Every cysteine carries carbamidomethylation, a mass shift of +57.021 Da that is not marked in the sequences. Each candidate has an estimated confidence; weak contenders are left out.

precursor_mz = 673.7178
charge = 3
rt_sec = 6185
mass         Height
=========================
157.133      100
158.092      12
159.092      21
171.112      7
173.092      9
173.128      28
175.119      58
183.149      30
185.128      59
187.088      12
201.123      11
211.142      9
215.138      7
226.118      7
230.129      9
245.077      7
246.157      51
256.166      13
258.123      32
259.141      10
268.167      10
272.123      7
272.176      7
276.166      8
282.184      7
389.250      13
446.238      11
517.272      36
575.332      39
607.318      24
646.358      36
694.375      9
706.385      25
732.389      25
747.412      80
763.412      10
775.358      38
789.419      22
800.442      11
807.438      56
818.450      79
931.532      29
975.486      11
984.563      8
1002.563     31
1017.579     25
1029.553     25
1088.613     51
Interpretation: LAAVHDVTPIAIATAWITR - secure
Modified residues: none; Formula: C93H151N25O25; Calculated mass: 2018.1313 Da; Mass error: +0.1 ppm; Matched intensity: 78%; Bond coverage: 14 of 18; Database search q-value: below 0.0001; Order taken from the database: L1-A2, V4-D6, P9-I10
Labelled peaks: 175.119 = y(1), 276.166 = y(2), 389.250 = y(3), 575.332 = y(4), 646.358 = y(5), 747.412 = y(6), 818.450 = y(7), 931.532 = y(8), 1002.563 = y(9), 185.128 = b(2), 256.166 = b(3), 607.318 = b(6), 706.385 = b(7), 807.438 = b(8), 1017.579 = b(10), 1088.613 = b(11), 158.092 = y(1)-17, 259.141 = y(2)-17, 800.442 = y(7)-18, 984.563 = y(9)-18, 789.419 = b(8)-18, 157.133 = a(2), 171.112 = int(AV), 173.092 = int(AT), 173.128 = int(VT-28), 183.149 = int(PI-28), 201.123 = int(VT), 211.142 = int(PI), 215.138 = int(IT), 230.129 = int(AW-28), 258.123 = int(AW), 159.092 = imm(W)

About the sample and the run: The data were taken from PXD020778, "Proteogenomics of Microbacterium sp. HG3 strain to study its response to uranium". The sample was obtained from Microbacterium sp. Experimental condition: strain: HG3. enzyme=trypsin. Instrument of acquisition: Q Exactive HF.